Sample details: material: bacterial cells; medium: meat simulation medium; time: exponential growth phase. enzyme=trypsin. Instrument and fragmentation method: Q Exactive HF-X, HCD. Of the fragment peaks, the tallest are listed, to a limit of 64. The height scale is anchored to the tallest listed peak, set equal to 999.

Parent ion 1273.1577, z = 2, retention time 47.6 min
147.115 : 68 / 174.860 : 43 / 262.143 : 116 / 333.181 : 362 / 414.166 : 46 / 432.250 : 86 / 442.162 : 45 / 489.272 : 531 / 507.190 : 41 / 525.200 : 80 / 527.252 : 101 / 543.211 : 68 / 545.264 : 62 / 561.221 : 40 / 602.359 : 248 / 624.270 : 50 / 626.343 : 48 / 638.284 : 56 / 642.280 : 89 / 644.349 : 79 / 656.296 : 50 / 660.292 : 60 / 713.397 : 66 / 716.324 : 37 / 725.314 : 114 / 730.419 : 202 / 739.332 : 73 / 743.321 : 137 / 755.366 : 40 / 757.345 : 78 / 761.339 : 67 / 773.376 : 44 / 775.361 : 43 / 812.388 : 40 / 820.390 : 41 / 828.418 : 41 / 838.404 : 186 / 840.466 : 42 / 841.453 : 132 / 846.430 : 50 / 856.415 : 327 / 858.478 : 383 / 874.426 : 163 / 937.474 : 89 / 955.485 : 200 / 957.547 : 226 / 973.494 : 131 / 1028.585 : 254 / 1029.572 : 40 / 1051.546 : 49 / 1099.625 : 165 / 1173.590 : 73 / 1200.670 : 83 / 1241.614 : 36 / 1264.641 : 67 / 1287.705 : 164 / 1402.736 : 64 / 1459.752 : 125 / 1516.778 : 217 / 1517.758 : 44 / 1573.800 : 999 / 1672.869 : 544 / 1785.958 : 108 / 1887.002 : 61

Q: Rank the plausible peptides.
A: VTENGGTTIVGGGDSTAAVQQLGVADK
Confidence in the match: almost certain, 99%

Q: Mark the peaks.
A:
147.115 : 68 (y1) / 174.860 : 43 (unknown) / 262.143 : 116 (y2) / 333.181 : 362 (y3) / 414.166 : 46 (unknown) / 432.250 : 86 (y4) / 442.162 : 45 (unknown) / 489.272 : 531 (y5) / 507.190 : 41 (unknown) / 525.200 : 80 (unknown) / 527.252 : 101 (unknown) / 543.211 : 68 (unknown) / 545.264 : 62 (unknown) / 561.221 : 40 (unknown) / 602.359 : 248 (y6) / 624.270 : 50 (unknown) / 626.343 : 48 (unknown) / 638.284 : 56 (unknown) / 642.280 : 89 (b7-NH3) / 644.349 : 79 (unknown) / 656.296 : 50 (unknown) / 660.292 : 60 (unknown) / 713.397 : 66 (y7-NH3) / 716.324 : 37 (unknown) / 725.314 : 114 (unknown) / 730.419 : 202 (y7) / 739.332 : 73 (unknown) / 743.321 : 137 (unknown) / 755.366 : 40 (unknown) / 757.345 : 78 (unknown) / 761.339 : 67 (unknown) / 773.376 : 44 (unknown) / 775.361 : 43 (unknown) / 812.388 : 40 (unknown) / 820.390 : 41 (unknown) / 828.418 : 41 (y18-NH3++) / 838.404 : 186 (unknown) / 840.466 : 42 (y8-H2O) / 841.453 : 132 (y8-NH3) / 846.430 : 50 (unknown) / 856.415 : 327 (b9-NH3) / 858.478 : 383 (y8) / 874.426 : 163 (unknown) / 937.474 : 89 (unknown) / 955.485 : 200 (b10-NH3) / 957.547 : 226 (y9) / 973.494 : 131 (unknown) / 1028.585 : 254 (y10) / 1029.572 : 40 (unknown) / 1051.546 : 49 (y23++) / 1099.625 : 165 (y11) / 1173.590 : 73 (unknown) / 1200.670 : 83 (y12) / 1241.614 : 36 (unknown) / 1264.641 : 67 (parent-NH3++) / 1287.705 : 164 (y13) / 1402.736 : 64 (y14) / 1459.752 : 125 (y15) / 1516.778 : 217 (y16) / 1517.758 : 44 (unknown) / 1573.800 : 999 (y17) / 1672.869 : 544 (y18) / 1785.958 : 108 (y19) / 1887.002 : 61 (y20)

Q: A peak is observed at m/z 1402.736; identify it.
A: m/z 1402.736 is identified as y14, representing the last 14 residues (DSTAAVQQLGVADK), charge 1+.

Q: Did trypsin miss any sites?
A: No site was missed.